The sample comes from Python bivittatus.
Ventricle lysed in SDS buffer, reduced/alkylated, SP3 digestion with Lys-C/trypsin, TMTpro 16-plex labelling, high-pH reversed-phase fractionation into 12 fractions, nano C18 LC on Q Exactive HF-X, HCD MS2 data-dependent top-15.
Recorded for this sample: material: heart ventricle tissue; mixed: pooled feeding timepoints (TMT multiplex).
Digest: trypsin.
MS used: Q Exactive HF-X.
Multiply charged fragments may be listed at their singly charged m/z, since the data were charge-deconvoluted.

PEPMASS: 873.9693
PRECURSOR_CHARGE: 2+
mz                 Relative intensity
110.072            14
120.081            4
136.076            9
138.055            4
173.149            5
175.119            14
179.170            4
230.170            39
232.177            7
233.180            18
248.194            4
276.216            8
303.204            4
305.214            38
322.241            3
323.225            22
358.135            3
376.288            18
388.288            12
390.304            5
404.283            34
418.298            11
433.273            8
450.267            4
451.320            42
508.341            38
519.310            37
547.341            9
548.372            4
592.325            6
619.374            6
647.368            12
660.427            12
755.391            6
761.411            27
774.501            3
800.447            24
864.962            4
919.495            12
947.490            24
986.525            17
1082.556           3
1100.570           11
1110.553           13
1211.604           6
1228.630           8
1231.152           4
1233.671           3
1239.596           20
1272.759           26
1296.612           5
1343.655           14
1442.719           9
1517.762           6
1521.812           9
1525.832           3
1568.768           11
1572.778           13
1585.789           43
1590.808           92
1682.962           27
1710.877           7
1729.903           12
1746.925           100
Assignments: imm. Y 136.08, tag ion 305.21, DQN internal 358.14, a_1 376.29, b_1 404.28, y_1 451.32, y_2 508.34, b_2 519.31, a_3 619.37, b_3 647.37, b_4 761.41, y_4 800.45, parent-H2O^2 864.96, a_5 919.50, b_5 947.49, y_5 986.53, y_6-H2O 1082.56, y_6 1100.57, b_6 1110.55, y_7-NH3 1211.60, y_7 1228.63, b_7 1239.60, b_8 1296.61, y_8 1343.66, parent 1746.93
Likeliest peptide: [+304.2071]-VDQNWYEGK[+304.2071]
Certainty: 99%
Alternatives: none found
Chemical formula: C67[13C]14H121N15[15N]4O23
Mass error: +0.4 ppm
Matched intensity: 52%
Cleavages seen: 8 of 8
Taxon: Python bivittatus
Residues the ladder does not order: none